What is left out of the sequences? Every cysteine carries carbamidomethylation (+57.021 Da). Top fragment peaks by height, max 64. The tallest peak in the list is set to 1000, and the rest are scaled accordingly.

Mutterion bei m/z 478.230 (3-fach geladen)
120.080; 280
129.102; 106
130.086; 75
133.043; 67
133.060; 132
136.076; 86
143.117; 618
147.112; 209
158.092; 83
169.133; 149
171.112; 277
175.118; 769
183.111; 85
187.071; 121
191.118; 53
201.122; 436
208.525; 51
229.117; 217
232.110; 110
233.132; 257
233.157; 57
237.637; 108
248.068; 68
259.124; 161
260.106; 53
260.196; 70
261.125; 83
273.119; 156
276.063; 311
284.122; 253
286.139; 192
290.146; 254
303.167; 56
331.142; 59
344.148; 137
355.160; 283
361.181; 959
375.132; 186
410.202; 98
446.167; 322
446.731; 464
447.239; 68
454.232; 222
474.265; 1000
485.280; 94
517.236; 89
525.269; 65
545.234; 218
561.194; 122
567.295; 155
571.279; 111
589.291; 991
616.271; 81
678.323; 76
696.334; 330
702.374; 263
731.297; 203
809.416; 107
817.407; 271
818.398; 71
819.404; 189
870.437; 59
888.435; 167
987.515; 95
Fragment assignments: 175.118 y1, 290.146 y2, 361.181 y3, 474.265 y4, 237.637 y4++, 589.291 y5, 702.374 y6, 817.407 y7, 888.435 y8, 987.515 y9, 171.112 b2, 286.139 b3, 446.167 b4, 545.234 b5, 616.271 b6, 731.297 b7, 158.092 y1-NH3, 273.119 y2-NH3, 344.148 y3-NH3, 571.279 y5-H2O, 870.437 y8-H2O, 143.117 a2, 187.071 int(AD), 201.122 int(DL-CO), 229.117 int(DL), 232.110 int(CV-CO), 248.068 int(DC-CO), 260.106 int(CV), 276.063 int(DC), 331.142 int(CVA), 375.132 int(VDC), 133.043 Imm-C(cam)
Peptide: AVDCVADLDLADR
Confidence: very strong
Modifications: only the fixed ones | Share of listed intensity explained: 66% | Bond coverage: 11 of 12 | Order taken from the database: A1-V2

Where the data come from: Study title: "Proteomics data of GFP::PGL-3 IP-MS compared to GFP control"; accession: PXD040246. Species sampled: Caenorhabditis elegans. Conditions of this sample: material: embryos; treatment: heat stress (26 °C); extract: GFP-Trap immunoprecipitation. Digestion of the proteins employed trypsin. Spectra from Orbitrap Exploris 480, fragmentation method HCD.